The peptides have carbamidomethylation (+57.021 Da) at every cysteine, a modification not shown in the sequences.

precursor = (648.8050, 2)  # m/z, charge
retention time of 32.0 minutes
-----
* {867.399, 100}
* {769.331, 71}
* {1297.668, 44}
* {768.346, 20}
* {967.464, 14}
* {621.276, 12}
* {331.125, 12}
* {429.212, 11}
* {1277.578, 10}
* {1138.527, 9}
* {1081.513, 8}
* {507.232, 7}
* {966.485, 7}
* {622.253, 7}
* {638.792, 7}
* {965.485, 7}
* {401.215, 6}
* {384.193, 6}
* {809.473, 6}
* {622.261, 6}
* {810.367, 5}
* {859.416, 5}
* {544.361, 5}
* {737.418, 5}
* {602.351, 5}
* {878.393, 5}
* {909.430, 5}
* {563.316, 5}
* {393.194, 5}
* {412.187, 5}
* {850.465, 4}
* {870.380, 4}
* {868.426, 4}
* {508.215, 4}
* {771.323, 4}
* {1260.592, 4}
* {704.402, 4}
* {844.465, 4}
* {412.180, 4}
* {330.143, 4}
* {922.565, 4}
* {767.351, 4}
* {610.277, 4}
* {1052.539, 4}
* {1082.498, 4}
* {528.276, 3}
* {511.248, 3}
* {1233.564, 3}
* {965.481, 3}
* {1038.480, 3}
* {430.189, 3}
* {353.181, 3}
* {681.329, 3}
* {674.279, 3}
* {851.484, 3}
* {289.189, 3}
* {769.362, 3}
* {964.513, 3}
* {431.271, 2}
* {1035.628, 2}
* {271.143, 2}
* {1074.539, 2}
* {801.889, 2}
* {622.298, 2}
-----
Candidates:
  EN(deam)SN(deam)FTAELAAK (35%)
  ENSN(deam)FTAELAAK isolated at M+1 (15%)
  another sequence or form (50%)
Either deamidation, or the instrument picked a heavier isotope.
Neutral mass: 1295.595 Da
Identified fragments, taking the likeliest candidate: 289.189 [y3]; 602.351 [y6]; 850.465 [y8]; 965.485 [y9]; 966.485 [y9 M+1]; 1052.539 [y10]

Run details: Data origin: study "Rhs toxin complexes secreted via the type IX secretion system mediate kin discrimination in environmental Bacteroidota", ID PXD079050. The sample was taken from Chryseobacterium nematophagum. Experimental condition: material: culture supernatant (secreted proteins); genotype: wild type; time: overnight culture; extract: TCA precipitation. The protease used was trypsin. Spectrometer: timsTOF HT.